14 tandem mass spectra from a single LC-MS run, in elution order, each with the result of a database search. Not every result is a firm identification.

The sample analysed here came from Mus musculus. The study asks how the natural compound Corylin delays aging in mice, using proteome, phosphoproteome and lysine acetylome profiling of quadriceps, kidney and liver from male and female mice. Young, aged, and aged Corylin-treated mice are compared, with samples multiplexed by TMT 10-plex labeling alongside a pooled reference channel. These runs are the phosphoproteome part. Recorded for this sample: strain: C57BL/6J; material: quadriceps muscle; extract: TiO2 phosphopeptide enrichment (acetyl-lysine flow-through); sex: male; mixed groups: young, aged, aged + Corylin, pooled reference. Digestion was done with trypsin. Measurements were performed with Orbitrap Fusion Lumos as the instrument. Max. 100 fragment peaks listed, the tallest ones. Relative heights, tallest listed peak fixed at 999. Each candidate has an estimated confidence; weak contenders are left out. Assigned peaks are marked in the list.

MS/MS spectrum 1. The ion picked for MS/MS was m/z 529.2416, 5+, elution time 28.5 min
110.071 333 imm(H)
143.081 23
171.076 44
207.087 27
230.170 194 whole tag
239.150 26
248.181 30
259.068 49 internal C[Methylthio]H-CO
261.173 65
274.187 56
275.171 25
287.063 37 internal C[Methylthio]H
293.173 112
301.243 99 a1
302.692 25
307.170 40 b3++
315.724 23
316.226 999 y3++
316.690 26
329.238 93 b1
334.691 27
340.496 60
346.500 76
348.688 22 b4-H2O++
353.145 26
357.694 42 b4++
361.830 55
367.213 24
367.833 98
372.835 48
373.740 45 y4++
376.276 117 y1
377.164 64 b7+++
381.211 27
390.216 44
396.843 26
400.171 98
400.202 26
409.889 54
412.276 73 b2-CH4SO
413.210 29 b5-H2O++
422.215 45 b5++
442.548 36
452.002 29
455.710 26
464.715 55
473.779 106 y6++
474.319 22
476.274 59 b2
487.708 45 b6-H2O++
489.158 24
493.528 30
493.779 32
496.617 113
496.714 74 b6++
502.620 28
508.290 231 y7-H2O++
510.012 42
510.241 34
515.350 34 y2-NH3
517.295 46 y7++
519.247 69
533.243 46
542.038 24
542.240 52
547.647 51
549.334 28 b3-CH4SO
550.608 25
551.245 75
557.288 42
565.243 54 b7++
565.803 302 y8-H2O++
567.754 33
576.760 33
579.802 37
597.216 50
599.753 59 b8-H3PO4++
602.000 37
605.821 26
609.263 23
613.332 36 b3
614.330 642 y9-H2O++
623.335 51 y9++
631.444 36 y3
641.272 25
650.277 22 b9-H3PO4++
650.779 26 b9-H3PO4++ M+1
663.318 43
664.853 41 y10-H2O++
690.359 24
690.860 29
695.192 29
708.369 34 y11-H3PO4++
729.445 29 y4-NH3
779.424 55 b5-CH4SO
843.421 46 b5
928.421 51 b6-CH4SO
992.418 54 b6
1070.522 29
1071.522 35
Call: [TMT6plex]-VM[Oxidation]HTQ[Deamidated]C[Methylthio]HS[Phospho]TPDSAEDVRK[TMT6plex] (prob. 0.85) or another sequence or form (prob. 0.15)
Order not fixed by the main ion series: S8-T9, P10-D11, A13-E14, V16-R17

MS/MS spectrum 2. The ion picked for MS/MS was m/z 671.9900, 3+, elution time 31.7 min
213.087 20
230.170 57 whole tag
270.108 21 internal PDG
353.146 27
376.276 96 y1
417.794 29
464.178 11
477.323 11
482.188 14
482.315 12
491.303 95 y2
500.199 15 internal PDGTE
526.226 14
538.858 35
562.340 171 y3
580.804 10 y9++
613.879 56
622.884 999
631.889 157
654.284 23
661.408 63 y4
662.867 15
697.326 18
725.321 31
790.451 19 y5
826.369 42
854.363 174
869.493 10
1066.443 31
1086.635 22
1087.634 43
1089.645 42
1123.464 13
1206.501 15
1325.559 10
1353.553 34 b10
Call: [TMT6plex]-EEQAEPDGTEVADK[TMT6plex] with a potassium ion in place of a proton (+37.956 Da); the site is not settled (prob. 0.90)

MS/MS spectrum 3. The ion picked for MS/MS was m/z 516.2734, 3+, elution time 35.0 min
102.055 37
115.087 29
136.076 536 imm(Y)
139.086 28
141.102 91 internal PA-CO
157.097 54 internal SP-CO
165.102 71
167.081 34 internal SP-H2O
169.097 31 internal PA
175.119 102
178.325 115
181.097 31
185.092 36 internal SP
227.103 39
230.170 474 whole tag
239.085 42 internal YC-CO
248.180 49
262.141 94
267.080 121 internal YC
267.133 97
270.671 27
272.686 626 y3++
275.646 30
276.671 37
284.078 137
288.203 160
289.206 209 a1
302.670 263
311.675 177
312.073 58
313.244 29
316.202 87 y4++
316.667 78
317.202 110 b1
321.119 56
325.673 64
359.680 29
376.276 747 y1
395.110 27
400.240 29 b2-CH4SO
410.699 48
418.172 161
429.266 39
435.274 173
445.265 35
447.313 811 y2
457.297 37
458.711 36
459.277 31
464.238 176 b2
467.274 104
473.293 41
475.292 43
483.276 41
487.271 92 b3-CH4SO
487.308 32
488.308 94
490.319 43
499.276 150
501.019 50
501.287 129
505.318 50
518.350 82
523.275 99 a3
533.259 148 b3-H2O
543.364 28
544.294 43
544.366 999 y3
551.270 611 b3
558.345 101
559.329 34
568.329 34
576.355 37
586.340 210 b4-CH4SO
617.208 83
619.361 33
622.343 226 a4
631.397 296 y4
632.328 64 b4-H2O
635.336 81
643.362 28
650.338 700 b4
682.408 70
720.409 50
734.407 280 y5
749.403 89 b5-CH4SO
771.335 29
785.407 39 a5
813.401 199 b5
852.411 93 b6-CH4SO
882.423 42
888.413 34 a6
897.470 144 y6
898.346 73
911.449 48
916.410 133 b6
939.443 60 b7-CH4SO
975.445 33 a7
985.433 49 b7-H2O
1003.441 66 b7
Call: [TMT6plex]-SM[Oxidation]SVYCSPAK[TMT6plex] (prob. 0.99)
Order not fixed by the main ion series: none

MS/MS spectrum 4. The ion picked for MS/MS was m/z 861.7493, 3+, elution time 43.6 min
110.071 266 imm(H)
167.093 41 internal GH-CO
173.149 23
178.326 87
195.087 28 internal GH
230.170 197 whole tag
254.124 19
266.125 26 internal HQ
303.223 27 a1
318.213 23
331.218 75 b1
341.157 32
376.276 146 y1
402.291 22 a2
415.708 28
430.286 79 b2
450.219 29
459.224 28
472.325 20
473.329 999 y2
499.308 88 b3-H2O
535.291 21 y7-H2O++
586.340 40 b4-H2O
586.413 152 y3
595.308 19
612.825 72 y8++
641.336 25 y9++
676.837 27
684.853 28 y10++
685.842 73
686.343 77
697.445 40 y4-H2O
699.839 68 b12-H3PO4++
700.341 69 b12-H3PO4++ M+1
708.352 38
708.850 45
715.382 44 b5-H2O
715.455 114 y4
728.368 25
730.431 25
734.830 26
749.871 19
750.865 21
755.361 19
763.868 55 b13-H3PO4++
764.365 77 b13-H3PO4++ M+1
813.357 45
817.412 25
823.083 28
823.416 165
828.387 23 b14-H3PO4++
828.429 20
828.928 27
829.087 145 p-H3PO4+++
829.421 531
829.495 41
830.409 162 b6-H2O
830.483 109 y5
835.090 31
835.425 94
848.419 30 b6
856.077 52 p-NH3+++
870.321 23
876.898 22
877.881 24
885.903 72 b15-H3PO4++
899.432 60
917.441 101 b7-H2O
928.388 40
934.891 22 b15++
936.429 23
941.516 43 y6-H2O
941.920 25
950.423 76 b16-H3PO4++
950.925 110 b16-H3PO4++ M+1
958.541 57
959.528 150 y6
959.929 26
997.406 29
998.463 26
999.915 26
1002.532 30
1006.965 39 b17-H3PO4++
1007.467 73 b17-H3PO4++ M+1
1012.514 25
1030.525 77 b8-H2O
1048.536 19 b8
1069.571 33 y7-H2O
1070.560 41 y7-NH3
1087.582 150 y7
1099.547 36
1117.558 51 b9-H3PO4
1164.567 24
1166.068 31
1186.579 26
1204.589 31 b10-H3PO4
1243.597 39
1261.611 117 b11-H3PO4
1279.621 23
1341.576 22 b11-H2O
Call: [TMT6plex]-TVSSEDSLS[Phospho]SGHQEN[Deamidated]ELPK[TMT6plex] (prob. 0.90)
Order not fixed by the main ion series: S3-D6, S7-L8

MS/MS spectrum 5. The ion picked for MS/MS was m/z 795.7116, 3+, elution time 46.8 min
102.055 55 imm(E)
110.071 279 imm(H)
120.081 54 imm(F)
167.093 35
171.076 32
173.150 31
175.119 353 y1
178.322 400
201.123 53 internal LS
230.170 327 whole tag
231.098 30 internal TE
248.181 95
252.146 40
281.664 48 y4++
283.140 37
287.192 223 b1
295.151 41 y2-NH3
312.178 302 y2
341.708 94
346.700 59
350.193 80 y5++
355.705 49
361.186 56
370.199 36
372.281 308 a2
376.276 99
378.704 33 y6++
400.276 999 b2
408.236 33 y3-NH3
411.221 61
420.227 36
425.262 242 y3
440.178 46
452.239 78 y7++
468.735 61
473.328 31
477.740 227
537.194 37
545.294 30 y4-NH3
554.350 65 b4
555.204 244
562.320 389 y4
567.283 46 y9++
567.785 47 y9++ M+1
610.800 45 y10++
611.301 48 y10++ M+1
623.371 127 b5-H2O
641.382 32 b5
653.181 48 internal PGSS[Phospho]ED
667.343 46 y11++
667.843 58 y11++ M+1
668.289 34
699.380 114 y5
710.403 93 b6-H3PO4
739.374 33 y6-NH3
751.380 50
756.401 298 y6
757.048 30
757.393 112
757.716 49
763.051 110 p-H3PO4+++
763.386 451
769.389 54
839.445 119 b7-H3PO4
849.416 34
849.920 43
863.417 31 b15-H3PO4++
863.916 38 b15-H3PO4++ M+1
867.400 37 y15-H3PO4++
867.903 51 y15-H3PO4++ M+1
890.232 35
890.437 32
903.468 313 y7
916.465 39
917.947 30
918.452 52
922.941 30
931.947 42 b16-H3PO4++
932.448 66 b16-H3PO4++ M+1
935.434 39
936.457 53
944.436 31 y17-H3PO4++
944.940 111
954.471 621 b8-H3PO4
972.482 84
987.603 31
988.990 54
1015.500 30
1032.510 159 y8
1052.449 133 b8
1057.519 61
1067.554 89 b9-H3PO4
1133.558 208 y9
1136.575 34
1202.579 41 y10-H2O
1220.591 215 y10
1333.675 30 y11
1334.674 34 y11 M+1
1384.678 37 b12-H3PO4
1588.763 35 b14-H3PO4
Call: [TMT6plex]-GIPGSS[Phospho]EDLSTEFGHHIHR (prob. 0.95) or [TMT6plex]-GIPGS[Phospho]SEDLSTEFGHHIHR (prob. 0.05)
Order not fixed by the main ion series: P3-G4, S6-D8

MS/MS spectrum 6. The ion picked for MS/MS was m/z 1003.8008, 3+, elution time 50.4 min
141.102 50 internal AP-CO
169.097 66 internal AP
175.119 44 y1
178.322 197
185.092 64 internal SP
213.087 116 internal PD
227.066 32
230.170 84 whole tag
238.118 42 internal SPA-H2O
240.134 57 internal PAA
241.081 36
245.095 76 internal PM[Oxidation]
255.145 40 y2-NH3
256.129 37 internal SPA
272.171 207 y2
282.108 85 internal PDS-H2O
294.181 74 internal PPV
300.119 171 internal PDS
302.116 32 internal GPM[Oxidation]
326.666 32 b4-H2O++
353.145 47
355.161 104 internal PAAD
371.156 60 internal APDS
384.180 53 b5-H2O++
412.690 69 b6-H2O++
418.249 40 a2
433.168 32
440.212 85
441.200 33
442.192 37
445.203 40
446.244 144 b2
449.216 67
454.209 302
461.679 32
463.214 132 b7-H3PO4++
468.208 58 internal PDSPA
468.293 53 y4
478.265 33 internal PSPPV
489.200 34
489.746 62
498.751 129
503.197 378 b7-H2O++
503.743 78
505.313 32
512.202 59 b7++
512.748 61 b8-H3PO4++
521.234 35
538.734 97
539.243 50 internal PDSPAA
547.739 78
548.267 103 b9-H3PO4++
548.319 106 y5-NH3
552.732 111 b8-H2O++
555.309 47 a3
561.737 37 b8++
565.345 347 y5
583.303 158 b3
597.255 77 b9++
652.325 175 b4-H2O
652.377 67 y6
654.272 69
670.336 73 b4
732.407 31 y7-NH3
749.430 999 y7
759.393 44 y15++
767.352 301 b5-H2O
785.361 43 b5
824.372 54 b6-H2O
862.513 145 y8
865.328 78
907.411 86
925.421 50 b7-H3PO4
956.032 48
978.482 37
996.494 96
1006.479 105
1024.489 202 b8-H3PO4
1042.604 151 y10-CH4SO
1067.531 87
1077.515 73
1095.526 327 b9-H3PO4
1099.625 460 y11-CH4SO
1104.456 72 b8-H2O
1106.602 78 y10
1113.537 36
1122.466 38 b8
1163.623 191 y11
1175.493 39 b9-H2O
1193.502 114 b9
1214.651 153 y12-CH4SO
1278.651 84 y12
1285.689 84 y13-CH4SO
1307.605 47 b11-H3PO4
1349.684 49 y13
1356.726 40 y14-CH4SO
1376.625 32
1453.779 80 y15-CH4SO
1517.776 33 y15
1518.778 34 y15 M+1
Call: [TMT6plex]-SEHSN[Deamidated]GT[Phospho]VAPDSPAADGPM[Oxidation]LPSPPVPR (prob. 0.90)
Order not fixed by the main ion series: S1-E2, G6-T7, P10-S12, P13-A14, P18-M19, P24-V25

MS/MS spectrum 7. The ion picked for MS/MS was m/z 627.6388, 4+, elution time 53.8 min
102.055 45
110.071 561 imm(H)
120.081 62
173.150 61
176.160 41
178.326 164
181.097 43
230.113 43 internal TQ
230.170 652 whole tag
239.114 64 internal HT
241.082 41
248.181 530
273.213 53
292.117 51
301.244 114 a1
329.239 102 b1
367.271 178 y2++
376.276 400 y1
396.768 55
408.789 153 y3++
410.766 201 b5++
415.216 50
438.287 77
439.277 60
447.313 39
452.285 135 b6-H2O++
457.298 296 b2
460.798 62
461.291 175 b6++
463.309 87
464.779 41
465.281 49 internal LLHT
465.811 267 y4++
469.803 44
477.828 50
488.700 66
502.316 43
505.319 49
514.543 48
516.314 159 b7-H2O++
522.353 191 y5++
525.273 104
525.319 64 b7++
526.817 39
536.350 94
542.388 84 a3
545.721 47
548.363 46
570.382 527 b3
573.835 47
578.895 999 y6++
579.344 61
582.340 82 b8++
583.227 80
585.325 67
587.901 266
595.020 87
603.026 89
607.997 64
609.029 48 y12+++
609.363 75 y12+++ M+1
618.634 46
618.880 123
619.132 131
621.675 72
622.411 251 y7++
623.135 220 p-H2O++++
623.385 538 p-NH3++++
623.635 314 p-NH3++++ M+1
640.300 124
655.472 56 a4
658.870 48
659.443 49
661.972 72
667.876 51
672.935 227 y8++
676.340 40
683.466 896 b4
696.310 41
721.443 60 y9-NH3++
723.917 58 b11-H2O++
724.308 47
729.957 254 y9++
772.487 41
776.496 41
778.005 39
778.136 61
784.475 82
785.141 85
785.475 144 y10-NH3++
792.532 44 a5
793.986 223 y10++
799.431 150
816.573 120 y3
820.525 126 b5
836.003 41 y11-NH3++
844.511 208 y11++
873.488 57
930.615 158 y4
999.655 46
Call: [TMT6plex]-VQLLHTQNTSLINT[Dehydrated]K[TMT6plex]K[TMT6plex] (prob. 0.90)
Order not fixed by the main ion series: none

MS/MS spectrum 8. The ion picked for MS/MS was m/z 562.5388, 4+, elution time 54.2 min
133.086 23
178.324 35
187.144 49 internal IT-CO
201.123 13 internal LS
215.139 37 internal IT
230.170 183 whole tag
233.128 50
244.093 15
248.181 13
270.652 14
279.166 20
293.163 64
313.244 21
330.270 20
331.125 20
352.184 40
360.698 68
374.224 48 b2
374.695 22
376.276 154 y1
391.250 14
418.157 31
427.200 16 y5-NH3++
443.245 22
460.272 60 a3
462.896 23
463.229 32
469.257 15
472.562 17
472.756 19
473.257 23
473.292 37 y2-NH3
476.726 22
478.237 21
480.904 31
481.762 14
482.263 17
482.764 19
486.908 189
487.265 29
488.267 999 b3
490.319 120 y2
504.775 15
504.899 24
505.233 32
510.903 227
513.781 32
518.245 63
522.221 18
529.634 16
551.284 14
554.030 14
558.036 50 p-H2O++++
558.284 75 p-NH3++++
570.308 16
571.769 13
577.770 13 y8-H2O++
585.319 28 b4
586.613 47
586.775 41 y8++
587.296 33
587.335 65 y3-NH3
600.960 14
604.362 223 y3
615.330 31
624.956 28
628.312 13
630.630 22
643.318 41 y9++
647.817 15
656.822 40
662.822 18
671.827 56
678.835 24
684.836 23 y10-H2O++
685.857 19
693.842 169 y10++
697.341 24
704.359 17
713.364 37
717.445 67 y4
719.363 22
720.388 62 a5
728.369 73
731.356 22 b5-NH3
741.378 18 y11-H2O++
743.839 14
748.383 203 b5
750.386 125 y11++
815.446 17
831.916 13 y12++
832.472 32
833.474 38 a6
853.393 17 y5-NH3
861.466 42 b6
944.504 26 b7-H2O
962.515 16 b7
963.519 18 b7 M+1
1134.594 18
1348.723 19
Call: [TMT6plex]-SGNPYITLSSQDINNK[TMT6plex] and a calcium ion in place of two protons (+37.947 Da), position not fixed by the fragments (prob. 0.90)

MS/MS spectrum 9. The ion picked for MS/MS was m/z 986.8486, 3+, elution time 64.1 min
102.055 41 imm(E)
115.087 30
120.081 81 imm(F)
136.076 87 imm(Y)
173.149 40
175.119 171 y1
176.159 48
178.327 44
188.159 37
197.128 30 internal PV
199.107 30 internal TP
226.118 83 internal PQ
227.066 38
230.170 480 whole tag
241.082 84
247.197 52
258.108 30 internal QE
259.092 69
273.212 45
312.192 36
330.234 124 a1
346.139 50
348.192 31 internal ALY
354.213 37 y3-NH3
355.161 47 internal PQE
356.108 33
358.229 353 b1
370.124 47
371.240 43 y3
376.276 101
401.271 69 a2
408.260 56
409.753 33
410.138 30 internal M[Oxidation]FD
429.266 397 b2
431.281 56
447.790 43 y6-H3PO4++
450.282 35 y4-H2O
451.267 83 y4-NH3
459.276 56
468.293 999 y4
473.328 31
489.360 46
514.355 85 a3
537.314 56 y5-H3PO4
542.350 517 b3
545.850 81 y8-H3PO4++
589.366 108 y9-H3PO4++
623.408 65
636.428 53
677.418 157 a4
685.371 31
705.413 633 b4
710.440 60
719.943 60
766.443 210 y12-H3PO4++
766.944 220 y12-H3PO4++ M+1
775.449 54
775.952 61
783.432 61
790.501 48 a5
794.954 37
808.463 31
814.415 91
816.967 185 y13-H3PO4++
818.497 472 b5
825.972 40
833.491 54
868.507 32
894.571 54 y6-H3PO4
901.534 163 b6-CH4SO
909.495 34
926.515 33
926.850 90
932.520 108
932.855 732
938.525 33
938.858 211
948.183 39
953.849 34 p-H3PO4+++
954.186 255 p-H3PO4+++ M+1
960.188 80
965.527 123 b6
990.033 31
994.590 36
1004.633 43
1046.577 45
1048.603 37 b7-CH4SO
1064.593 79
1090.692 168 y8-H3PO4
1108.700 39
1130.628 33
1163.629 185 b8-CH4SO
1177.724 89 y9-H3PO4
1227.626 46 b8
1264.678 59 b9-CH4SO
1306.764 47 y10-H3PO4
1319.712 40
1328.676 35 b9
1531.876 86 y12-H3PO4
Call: [TMT6plex]-QALYLM[Oxidation]FDTPQESPVK[TMT6plex]S[Phospho]PPVR with an M+1 precursor (prob. 0.99)
Order not fixed by the main ion series: F7-D8, P10-S17, P19-V20

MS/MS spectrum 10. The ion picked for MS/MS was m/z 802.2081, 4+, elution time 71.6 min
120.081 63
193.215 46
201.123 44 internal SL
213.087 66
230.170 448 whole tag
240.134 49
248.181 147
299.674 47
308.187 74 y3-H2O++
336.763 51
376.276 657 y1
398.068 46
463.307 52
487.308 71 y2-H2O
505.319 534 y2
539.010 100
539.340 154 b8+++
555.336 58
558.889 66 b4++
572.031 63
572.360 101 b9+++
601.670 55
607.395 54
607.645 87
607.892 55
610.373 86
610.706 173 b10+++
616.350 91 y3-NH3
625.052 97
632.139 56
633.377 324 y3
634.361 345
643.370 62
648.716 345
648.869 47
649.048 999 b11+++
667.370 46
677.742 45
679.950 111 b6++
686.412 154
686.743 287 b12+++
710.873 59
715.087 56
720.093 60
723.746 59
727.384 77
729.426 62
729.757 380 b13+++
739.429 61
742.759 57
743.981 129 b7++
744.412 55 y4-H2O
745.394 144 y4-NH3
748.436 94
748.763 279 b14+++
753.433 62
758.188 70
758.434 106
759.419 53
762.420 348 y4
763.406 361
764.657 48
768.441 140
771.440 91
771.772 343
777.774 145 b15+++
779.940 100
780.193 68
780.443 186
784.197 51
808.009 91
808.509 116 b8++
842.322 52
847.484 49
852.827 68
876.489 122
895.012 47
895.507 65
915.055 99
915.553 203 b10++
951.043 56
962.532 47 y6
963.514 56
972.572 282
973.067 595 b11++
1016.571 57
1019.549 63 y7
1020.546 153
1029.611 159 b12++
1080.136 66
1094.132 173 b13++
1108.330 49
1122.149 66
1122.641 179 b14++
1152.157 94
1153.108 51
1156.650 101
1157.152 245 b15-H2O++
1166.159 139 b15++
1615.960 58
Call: [TMT6plex]-AK[TMT6plex]TK[TMT6plex]LEQQ[Deamidated]VDDLEGSLEQEK[TMT6plex] (prob. 0.85) or another sequence or form (prob. 0.15)
Order not fixed by the main ion series: A1-K4, L5-E6

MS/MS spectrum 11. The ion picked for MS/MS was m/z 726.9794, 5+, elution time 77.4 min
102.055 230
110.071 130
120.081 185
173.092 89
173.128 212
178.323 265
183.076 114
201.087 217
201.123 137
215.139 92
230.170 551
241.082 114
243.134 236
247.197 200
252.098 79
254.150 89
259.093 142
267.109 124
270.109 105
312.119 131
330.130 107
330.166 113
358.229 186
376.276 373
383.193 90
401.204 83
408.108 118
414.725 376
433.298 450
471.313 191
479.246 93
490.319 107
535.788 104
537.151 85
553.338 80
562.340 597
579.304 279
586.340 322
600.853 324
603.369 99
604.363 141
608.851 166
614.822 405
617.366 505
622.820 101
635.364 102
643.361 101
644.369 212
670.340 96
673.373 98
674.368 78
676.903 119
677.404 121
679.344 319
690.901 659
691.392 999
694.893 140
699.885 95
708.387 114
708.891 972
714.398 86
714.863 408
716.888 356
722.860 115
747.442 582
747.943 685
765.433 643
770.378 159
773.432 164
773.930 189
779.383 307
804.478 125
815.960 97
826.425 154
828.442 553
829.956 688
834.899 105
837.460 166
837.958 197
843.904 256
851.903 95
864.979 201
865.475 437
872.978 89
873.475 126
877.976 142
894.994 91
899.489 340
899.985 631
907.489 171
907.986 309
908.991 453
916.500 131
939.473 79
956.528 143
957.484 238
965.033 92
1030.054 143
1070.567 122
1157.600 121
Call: no reliable match

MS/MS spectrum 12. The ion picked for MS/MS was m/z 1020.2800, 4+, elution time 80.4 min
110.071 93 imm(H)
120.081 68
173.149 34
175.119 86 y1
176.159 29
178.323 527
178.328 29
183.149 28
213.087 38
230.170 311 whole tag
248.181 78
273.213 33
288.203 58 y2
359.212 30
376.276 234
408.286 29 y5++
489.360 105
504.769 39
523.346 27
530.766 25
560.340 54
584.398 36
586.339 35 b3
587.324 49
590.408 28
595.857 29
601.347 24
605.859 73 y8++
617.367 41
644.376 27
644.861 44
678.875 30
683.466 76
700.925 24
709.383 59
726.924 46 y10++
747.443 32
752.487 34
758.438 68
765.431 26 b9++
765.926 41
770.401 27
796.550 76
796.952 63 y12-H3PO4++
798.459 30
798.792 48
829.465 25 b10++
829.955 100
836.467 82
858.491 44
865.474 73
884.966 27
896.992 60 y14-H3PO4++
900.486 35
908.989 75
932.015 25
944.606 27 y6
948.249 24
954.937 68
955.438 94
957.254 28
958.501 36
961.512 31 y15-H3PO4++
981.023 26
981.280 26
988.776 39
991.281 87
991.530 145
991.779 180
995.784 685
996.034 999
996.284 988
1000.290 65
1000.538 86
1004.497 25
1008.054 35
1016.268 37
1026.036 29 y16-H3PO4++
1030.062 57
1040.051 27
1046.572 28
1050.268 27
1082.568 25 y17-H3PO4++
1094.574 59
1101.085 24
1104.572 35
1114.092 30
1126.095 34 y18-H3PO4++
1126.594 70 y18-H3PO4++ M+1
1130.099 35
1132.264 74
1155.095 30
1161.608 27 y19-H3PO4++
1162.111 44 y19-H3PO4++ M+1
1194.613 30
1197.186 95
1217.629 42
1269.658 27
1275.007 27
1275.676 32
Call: [TMT6plex]-QIDQEK[TMT6plex]SELQASLEEAEAS[Phospho]LEHEEGK[TMT6plex]ILR with an M+1 precursor (prob. 0.85) or another sequence or form (prob. 0.15)
Order not fixed by the main ion series: Q1-D3, Q4-L9, A11-S19, L20-E21, H22-E23, G25-I27

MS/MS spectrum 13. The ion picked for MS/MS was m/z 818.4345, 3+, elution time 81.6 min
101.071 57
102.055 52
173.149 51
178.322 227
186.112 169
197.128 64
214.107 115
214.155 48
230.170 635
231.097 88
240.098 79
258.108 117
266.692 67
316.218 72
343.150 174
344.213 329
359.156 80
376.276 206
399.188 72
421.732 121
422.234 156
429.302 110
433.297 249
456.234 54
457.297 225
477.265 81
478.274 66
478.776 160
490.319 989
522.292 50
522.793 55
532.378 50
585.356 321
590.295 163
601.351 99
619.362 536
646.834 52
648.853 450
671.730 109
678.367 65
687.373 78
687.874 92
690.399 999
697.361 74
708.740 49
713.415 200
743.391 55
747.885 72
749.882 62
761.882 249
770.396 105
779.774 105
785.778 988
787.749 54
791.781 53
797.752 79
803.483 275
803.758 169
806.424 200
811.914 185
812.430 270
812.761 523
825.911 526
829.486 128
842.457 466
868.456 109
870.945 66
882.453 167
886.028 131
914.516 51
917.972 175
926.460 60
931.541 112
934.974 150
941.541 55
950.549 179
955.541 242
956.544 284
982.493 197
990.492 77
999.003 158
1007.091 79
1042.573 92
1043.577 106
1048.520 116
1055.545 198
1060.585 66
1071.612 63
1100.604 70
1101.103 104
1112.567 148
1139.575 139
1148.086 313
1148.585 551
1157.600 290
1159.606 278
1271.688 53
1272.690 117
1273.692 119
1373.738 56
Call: unknown

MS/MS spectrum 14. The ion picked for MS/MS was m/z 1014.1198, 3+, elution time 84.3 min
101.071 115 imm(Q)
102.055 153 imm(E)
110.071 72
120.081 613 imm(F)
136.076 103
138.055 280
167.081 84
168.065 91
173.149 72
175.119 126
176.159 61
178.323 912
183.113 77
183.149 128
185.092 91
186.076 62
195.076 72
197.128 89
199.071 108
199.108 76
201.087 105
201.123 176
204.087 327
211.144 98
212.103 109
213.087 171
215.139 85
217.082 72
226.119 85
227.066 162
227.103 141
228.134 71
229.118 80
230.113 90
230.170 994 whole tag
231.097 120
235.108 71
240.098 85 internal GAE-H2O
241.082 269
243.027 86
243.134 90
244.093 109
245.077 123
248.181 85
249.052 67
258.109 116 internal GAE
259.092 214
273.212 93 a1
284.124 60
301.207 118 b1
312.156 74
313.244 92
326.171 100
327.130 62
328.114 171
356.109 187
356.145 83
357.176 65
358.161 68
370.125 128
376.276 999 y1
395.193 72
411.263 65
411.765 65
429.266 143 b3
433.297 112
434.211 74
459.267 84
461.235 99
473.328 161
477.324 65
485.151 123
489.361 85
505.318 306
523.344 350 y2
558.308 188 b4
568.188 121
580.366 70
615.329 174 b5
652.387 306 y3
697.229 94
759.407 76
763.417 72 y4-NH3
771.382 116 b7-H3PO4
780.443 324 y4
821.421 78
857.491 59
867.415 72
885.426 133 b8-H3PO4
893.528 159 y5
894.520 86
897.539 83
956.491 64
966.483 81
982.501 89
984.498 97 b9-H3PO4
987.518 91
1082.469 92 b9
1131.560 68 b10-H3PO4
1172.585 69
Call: [TMT6plex]-AGAEGSS[Phospho]NVFS[Phospho]MFDQTQIQEFK[TMT6plex] with an M+1 precursor (prob. 0.40) or [TMT6plex]-AGAEGS[Phospho]SNVFS[Phospho]MFDQTQIQEFK[TMT6plex] with an M+1 precursor (prob. 0.20) or [TMT6plex]-AGAEGSS[Phospho]NVFSMFDQT[Phospho]QIQEFK[TMT6plex] with an M+1 precursor (prob. 0.15) or [TMT6plex]-AGAEGS[Phospho]SNVFS[Phospho]MFDQ[Deamidated]TQIQEFK[TMT6plex] (prob. 0.10) or another sequence or form (prob. 0.15)